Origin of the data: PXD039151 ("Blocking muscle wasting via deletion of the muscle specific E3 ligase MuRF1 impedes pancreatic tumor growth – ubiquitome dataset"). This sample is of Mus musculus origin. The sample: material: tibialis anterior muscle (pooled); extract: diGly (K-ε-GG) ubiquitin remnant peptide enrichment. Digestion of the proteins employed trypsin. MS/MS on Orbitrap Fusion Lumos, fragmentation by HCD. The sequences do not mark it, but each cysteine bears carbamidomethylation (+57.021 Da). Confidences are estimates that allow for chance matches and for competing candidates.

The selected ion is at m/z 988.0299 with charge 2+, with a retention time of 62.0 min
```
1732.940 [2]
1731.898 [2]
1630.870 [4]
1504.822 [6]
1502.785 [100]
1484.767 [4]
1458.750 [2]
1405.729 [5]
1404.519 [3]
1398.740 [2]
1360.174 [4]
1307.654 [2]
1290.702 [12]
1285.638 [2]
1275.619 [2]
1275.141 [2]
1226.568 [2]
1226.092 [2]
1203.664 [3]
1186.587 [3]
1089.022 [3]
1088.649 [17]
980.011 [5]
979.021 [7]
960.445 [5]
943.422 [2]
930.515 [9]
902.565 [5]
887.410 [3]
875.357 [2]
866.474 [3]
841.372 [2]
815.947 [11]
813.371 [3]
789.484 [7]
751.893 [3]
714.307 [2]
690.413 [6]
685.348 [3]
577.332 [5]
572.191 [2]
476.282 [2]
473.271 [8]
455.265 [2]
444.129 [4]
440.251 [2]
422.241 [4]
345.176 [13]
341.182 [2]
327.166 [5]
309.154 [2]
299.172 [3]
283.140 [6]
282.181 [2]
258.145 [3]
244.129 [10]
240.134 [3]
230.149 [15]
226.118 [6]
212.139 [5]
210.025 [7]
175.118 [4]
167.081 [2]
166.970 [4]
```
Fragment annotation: y(1) +R (175.118) | y(4) +STL (476.282) | y(5) +T (577.332) | y(6) +I (690.413) | y(7) +V (789.484) | y(8) +I (902.565) | y(9) +W (1088.649) | y(10) +D (1203.664) | y(11) +S (1290.702) | y(12) +D (1405.729) | y(13) +P (1502.785) | y(13)²⁺ (751.893) | y(14) +K (1630.870) | y(14)²⁺ (815.947) | y(15)²⁺ +T (866.474) | y(16)²⁺ +K (930.515) | b(2) +DK (244.129) | b(3) +T (345.176) | b(4) +K (473.271) | b(6) +PD (685.348) | b(8) +SD (887.410) | b(11) +WIV (1285.638) | b(12) +I (1398.740) | y(13)-H2O (1484.767) | b(2)-H2O (226.118) | b(3)-H2O (327.166) | b(4)-H2O (455.265) | p-H2O²⁺ (979.021) | int(KT-H2O) (212.139) | int(KT) (230.149) | int(KPD) (341.182) | int(PDSDWI) (714.307)
Match: DKTKPDSDWIVITSTLR (prob. 0.99)
PTMs: none
Error: +1.5 ppm
Explained intensity: 75%
Bonds covered: 14 of 16
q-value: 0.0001
From protein: Titin (Ttn, A2ASS6)
Position in protein: 16631-16647
Protein's organism: Mus musculus
Residues whose order the peaks leave open: S14-L16